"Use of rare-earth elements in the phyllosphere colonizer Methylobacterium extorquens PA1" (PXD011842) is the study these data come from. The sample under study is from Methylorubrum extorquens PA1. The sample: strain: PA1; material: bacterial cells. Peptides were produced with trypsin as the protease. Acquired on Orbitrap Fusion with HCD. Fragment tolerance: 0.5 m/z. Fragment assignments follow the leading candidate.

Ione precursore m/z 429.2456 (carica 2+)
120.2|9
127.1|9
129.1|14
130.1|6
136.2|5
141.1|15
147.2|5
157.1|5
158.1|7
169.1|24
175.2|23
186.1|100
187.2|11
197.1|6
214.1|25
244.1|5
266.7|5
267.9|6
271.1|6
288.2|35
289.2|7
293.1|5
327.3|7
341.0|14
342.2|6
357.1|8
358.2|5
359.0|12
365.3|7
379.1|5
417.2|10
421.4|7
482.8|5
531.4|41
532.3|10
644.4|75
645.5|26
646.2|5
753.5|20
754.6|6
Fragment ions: 175.2 = y1+, 288.2 = y2+, 417.2 = y3+, 531.4 = y4+, 644.4 = y5+, 214.1 = b2+, 327.3 = b3+, 157.1 = y1-H2O+, 158.1 = y1-NH3+, 197.1 = b2-NH3+, 186.1 = a2+, 532.3 = y4+ 13C, 645.5 = y5+ 13C
Proposed peptides: {"NVINEIR": "confident"}
Mods: none; Molecular formula: C36H64N12O12; Theoretical neutral mass: 856.4767 Da; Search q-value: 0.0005; Neutral mass: 856.477 Da; Order taken from the database: N1-V2